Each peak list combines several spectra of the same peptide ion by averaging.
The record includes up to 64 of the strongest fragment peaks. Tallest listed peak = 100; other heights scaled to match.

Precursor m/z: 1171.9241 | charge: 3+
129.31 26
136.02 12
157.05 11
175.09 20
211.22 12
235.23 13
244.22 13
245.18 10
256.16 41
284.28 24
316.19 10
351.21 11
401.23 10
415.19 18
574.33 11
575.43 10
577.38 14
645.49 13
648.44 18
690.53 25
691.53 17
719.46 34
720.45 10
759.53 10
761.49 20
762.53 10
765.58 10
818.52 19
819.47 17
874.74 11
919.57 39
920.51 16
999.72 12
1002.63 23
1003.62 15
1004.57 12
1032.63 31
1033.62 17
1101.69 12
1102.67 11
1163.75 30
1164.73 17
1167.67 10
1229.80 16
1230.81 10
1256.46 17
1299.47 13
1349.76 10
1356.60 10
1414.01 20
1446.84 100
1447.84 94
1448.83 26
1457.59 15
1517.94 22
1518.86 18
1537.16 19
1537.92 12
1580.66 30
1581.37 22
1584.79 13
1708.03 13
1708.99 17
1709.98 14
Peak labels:
y1	175.09
y5	577.38
y6	648.44
y7	719.46
y8	818.52
y9	919.57
y10	1032.63
y11	1163.75
y12	1349.76
y13	1446.84
y14	1517.94
y14++	759.53
y25++	1299.47
y26++	1356.60
y30++	1537.16
y31++	1580.66
b3	256.16
y7 isotope	720.45
y9 isotope	920.51
y10 isotope	1033.62
y11 isotope	1164.73
y13 isotope	1447.84
y14 isotope	1518.86
Peptide candidates: {"GVVVSC[Carbamidomethyl]SGGNSGPRPATVSNLAPWMLTVAASSIDR": "99%"}
Calculated monoisotopic mass: 3512.7504 Da
Share of listed intensity explained: 51%
Stretches of unproven order: G1-V3, C6-G9, S11-L21, S31-D34

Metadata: This one is from Zea mays. Dissociation method: HCD. The fragment scans are low resolution (about ±0.5 m/z).